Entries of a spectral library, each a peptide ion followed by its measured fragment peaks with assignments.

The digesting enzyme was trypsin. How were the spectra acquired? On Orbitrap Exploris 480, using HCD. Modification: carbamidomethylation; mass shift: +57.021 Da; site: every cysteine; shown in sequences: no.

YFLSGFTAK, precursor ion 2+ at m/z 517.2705
110.070	2	?
119.048	3	?
120.080	45	imm. F
129.101	11	y1-H2O
130.085	3	y1-NH3
131.081	5	?
132.101	3	?
136.075	100	imm. Y
143.117	3	?
147.112	8	y1
157.132	2	?
159.075	2	?
159.091	6	?
171.112	2	?
173.128	5	?
175.118	2	?
183.149	2	?
185.127	2	?
185.163	2	?
187.143	3	?
197.127	2	?
199.179	1	?
200.139	2	y2-H2O
201.122	7	y2-NH3
205.096	2	int GF
211.143	2	?
215.138	2	?
218.149	7	y2
229.153	8	?
233.164	4	?
240.133	2	?
249.158	2	?
254.149	2	?
272.158	2	?
283.142	55	a2
288.133	2	int GFT-H2O
292.128	2	int SGF
306.143	1	int GFT
311.137	13	b2
319.196	11	y3
375.164	4	?
377.223	2	?
393.175	2	int SGFT
402.242	1	?
446.200	3	?
464.208	3	?
466.266	2	y4
488.246	2	?
523.284	7	y5
559.284	2	?
588.306	2	?
592.305	1	y6-H2O
610.315	24	y6
641.394	1	?
660.363	1	?
688.370	2	?
701.395	2	?
705.390	3	y7-H2O
723.398	33	y7
757.412	2	?
819.470	1	?
820.413	2	?
870.466	11	y8
874.461	1	?
Probability: 99%

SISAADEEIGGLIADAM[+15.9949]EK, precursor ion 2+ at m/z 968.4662
110.070	29	?
120.080	53	?
129.101	53	y1-H2O
133.042	20	?
136.075	85	?
147.112	27	y1
155.080	24	?
159.091	26	?
169.096	20	?
171.112	21	?
173.127	51	a2
175.118	26	?
183.112	18	b2-H2O
183.147	24	?
201.086	40	?
201.122	54	b2
211.142	17	?
215.138	20	?
230.112	20	int SAA
244.164	20	?
246.125	100	?
270.143	24	b3-H2O
272.121	22	?
274.121	39	?
280.165	19	?
316.112	30	int ADE
321.153	27	?
341.179	25	b4-H2O
345.154	34	?
424.249	18	?
434.234	32	?
452.243	33	?
474.191	25	?
480.276	22	?
494.223	29	y4
525.305	23	?
545.245	22	b6
565.333	34	?
609.252	20	y5
674.284	18	b7
680.285	46	y6
745.315	24	?
793.368	20	y7
878.407	18	?
899.470	19	y9-CH4SO
908.377	24	?
949.474	21	?
956.506	55	?
963.464	26	y9
990.587	21	?
997.527	20	?
1020.498	86	y10
1024.515	52	?
1069.578	21	y11-CH4SO
1095.538	21	?
1133.573	41	y11
1187.623	19	?
1259.614	16	?
1262.618	22	y12
1315.637	50	?
1316.641	53	?
1391.689	17	y13
1428.714	34	?
1429.702	36	?
Probability: 99%